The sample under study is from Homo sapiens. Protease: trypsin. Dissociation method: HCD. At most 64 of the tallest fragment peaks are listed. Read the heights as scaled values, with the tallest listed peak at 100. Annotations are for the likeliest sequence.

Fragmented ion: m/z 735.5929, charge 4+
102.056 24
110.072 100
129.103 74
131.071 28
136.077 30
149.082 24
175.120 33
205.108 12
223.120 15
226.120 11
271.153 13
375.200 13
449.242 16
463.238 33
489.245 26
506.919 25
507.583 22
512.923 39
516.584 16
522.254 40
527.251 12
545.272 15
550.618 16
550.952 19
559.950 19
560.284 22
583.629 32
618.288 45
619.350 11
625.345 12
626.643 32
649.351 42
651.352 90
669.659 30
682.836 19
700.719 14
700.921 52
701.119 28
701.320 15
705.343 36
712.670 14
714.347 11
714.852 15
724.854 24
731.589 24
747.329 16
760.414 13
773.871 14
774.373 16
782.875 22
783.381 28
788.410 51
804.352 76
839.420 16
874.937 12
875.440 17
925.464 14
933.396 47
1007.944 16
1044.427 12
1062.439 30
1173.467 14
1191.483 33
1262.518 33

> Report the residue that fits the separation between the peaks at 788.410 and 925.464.
The gap amounts to 137.054; the matching residue is histidine (H) at residue mass 137.059.

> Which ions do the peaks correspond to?
imm E = 102.056; imm H = 110.072; imm Y = 136.077; y1 = 175.120; b2 = 271.153; y3 = 375.200; b8++ = 463.238; y4 = 489.245; b13+++ = 522.254; b14+++ = 559.950; b14+++ isotope = 560.284; b15+++ = 583.629; y5 = 618.288; b6 = 625.345; b16+++ = 626.643; b17+++ = 669.659; b12-H2O++ = 705.343; b18+++ = 712.670; b12++ = 714.347; b12++ isotope = 714.852; y6 = 747.329; a7 = 760.414; b13-H2O++ = 773.871; b13-H2O++ isotope = 774.373; b13++ = 782.875; b13++ isotope = 783.381; b7 = 788.410; y7 = 804.352; b14++ = 839.420; b15++ = 874.937; b15++ isotope = 875.440; b8 = 925.464; y8 = 933.396; y17++ = 1007.944; y9-H2O = 1044.427; y9 = 1062.439; y10-H2O = 1173.467; y10 = 1191.483; y11 = 1262.518

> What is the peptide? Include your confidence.
* NRPGLSYHYTHTHLAEEEGEENAER, very high

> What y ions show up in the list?
y1, y3, y4, y5, y6, y7, y8, y9, y10, y11 and y17.

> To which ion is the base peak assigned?
m/z 110.072, ion imm H, the immonium ion of histidine.